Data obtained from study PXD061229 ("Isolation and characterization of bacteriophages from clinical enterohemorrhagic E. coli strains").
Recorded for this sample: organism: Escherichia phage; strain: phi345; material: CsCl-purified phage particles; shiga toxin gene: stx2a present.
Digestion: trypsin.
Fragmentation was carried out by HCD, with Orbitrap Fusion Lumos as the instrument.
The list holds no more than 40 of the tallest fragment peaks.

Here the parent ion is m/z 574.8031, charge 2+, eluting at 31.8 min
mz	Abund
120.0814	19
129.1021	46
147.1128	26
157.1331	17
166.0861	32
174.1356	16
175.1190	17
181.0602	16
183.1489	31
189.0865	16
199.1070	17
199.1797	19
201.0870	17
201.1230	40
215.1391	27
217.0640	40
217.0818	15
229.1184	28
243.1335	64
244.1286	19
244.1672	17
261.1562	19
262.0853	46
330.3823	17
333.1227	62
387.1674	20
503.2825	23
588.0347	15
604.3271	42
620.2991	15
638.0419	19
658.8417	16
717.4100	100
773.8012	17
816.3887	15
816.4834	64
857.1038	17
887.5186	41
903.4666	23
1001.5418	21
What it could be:
1. M(+15.99)NAVLTELNK (secure, 99%)
Modified residues: oxidation on M1
Formula: C48H85N13O17S
Explained intensity: 43%
Backbone bonds with an ion: 7 of 9
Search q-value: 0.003
Peak assignments: 147.1128 (y1); 261.1562 (y2); 503.2825 (y4); 604.3271 (y5); 717.4100 (y6); 816.4834 (y7); 887.5186 (y8); 262.0853 (b2); 333.1227 (b3); 129.1021 (y1-H2O); 244.1286 (y2-NH3)